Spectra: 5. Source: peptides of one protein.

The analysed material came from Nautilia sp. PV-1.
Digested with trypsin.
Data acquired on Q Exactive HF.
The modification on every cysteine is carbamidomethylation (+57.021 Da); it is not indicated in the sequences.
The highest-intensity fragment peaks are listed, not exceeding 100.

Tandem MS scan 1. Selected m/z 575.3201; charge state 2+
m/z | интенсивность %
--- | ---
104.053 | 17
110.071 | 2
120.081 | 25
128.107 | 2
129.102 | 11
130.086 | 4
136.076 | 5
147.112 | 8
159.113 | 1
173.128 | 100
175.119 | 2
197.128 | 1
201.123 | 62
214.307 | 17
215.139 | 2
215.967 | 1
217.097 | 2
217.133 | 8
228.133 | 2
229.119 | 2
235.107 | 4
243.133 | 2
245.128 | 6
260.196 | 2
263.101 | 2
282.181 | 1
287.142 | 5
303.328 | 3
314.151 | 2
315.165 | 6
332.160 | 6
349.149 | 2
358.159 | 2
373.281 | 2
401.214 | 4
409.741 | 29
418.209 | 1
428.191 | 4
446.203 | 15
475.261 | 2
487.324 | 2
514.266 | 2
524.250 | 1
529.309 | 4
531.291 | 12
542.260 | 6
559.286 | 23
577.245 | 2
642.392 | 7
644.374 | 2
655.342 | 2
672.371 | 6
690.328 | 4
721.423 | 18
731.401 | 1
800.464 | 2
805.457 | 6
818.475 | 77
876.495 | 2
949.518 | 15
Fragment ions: 104.053 (imm M) | 120.081 (imm F) | 129.102 (y1-H2O) | 130.086 (y1-NH3) | 147.112 (y1) | 173.128 (a2) | 201.123 (b2) | 217.097 (int(FS-H2O)) | 217.133 (int(PF-CO)) | 228.133 (int(NI)) | 235.107 (int(FS)) | 245.128 (int(PF)) | 260.196 (y2) | 314.151 (b3-H2O) | 315.165 (int(SNI)) | 332.160 (b3) | 349.149 (int(FSN)) | 373.281 (y3) | 409.741 (y7++) | 446.203 (int(PFSN)) | 475.261 (y8++) | 487.324 (y4) | 559.286 (int(PFSNI)) | 672.371 (int(PFSNII)) | 721.423 (y6) | 800.464 (y7-H2O) | 818.475 (y7) | 949.518 (y8)
Likeliest peptide: SIMPFSNIIK
Conf.: 0.99
Alternatives: nothing close

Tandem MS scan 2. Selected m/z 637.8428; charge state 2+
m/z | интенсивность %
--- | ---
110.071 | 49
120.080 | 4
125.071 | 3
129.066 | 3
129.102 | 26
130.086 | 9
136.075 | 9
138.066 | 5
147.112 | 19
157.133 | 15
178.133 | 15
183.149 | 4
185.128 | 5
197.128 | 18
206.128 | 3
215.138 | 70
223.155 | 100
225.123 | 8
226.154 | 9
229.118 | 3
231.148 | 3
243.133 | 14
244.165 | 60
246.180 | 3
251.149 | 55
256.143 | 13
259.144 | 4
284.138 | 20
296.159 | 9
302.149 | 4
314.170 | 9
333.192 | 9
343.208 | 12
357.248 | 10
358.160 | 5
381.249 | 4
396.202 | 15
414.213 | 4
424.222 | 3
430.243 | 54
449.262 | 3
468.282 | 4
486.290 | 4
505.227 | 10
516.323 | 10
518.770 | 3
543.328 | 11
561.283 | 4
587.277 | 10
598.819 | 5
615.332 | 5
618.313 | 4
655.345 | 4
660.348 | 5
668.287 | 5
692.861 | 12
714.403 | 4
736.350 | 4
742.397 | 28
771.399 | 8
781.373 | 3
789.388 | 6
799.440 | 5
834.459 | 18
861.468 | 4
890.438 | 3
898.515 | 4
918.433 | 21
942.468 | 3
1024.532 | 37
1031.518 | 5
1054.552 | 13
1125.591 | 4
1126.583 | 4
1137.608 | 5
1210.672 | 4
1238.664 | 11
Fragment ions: 110.071 (imm H) | 120.080 (imm F) | 129.102 (y1-H2O) | 130.086 (y1-NH3) | 136.075 (imm Y) | 147.112 (y1) | 215.138 (int(EL-CO)) | 223.155 (a2) | 225.123 (int(EL-H2O)) | 226.154 (y2-H2O) | 229.118 (int(VE)) | 243.133 (int(EL)) | 244.165 (y2) | 251.149 (b2) | 357.248 (y3) | 358.160 (int(VEE)) | 396.202 (b3-H2O) | 414.213 (b3) | 424.222 (int(IYF)) | 468.282 (y4-H2O) | 486.290 (y4) | 505.227 (int(FVEE)) | 561.283 (b4) | 615.332 (y5) | 660.348 (b5) | 714.403 (y6) | 789.388 (b6) | 861.468 (y7) | 890.438 (a7) | 918.433 (b7) | 1024.532 (y8) | 1031.518 (b8) | 1137.608 (y9)
Likeliest peptide: HIYFVEELPK
Conf.: 0.99
Alternatives: nothing close

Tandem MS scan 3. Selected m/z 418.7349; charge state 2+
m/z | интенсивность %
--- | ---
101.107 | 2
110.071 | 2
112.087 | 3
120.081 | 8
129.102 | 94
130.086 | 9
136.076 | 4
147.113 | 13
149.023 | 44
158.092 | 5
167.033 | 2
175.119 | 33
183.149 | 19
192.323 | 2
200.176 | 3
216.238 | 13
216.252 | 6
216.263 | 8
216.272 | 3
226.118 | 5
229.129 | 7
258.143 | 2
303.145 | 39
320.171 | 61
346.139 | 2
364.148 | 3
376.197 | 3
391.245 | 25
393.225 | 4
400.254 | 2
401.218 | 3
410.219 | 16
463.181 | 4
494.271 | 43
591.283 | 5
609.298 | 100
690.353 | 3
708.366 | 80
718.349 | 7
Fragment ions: 101.107 (a1) | 112.087 (imm R-NH3) | 120.081 (imm F) | 158.092 (y1-NH3) | 175.119 (y1) | 200.176 (a2) | 229.129 (y2-NH3) | 346.139 (int(DTF-H2O)) | 364.148 (int(DTF)) | 376.197 (y3-NH3) | 393.225 (y3) | 410.219 (p-NH3++) | 494.271 (y4) | 591.283 (y5-H2O) | 609.298 (y5) | 690.353 (y6-H2O) | 708.366 (y6)
Likeliest peptide: KVDTFAR
Conf.: 0.99
Alternatives: nothing close

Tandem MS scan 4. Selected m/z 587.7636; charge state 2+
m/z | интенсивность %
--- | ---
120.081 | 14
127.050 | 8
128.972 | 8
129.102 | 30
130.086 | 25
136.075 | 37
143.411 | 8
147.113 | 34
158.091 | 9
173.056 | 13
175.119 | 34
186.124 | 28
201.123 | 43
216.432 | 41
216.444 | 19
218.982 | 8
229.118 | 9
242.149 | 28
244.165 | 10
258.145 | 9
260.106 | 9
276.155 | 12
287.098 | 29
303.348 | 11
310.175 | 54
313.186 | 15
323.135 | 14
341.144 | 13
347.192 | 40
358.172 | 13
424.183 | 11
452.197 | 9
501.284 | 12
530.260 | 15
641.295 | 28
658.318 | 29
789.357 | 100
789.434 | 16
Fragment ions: 129.102 (y1-H2O) | 130.086 (y1-NH3) | 136.075 (imm Y) | 147.113 (y1) | 173.056 (b2) | 260.106 (int(MQ)) | 287.098 (b3) | 310.175 (y2) | 530.260 (y4) | 641.295 (y5-NH3) | 658.318 (y5) | 789.357 (y6)
Likeliest peptide: GDNVMQGYYK
Conf.: 0.99
Alternatives: nothing close

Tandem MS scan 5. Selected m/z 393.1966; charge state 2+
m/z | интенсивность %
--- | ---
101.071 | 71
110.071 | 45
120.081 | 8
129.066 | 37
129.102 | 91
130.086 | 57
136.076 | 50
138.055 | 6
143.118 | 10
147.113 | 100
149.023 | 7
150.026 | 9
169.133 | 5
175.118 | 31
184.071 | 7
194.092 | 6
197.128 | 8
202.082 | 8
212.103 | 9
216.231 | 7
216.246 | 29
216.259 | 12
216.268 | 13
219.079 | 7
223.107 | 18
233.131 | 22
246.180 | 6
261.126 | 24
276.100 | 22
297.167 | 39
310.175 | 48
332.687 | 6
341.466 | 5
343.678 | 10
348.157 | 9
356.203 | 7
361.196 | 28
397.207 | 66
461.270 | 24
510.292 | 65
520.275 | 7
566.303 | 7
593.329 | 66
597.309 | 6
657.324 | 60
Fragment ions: 101.071 (a2) | 129.066 (b2) | 129.102 (y1-H2O) | 130.086 (y1-NH3) | 136.076 (imm Y) | 147.113 (y1) | 212.103 (b3-CH4SO) | 219.079 (int(AM[+15.9949])) | 233.131 (int(M[+15.9949]L-CO)) | 261.126 (int(M[+15.9949]L)) | 276.100 (b3) | 310.175 (y2) | 348.157 (int(M[+15.9949]LS)) | 361.196 (p-CH4SO++) | 397.207 (y3) | 510.292 (y4) | 593.329 (y5-CH4SO) | 657.324 (y5)
Likeliest peptide: GAM[+15.9949]LSYK
Conf.: 0.99
Alternatives: nothing close

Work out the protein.
Long-chain-fatty-acid--CoA ligase (NAMH_1365, B9L5X0, Nautilia profundicola).

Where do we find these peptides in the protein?
KVDTFAR (41-47), GAMLSYK (182-188), SIMPFSNIIK (240-249), GDNVMQGYYK (368-377), HIYFVEELPK (487-496).

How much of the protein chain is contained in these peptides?
Sequence coverage is 8% (44 of 518 residues).